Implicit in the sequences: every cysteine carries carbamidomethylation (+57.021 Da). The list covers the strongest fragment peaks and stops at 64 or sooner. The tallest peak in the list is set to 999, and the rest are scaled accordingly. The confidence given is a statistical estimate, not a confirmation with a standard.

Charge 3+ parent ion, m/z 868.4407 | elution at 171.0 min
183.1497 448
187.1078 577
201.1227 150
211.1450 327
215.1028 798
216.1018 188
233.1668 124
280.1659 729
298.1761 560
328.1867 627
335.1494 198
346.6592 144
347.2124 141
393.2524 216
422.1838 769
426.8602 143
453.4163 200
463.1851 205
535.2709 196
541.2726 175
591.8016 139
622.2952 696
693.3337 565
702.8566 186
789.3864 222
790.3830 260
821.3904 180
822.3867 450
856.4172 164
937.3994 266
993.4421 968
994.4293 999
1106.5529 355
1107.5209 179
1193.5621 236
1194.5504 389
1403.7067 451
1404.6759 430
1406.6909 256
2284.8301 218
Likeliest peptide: DILMTQTPLSLPVSLGDQ(deam)ASISCR
Conf.: 0.90
Also possible: none found
Modified residues: deamidation on Q18
Calculated monoisotopic mass: 2602.2982 Da
Mass error: +0.8 ppm
Matched intensity: 42%
Bond coverage: 10 of 23
Observed mass: 2602.300 Da
Marked peaks: a2 = 201.1227; int(PLS-H2O) = 280.1659; int(PLS) = 298.1761; y2 = 335.1494; y3 = 422.1838; y4 = 535.2709; y5 = 622.2952; y6 = 693.3337; y7 = 822.3867; y8 = 937.3994; y9 = 994.4293; y10 = 1107.5209; y11 = 1194.5504

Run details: The protease used was trypsin. For these measurements the instrument was Q Exactive HF and fragmentation was done by HCD.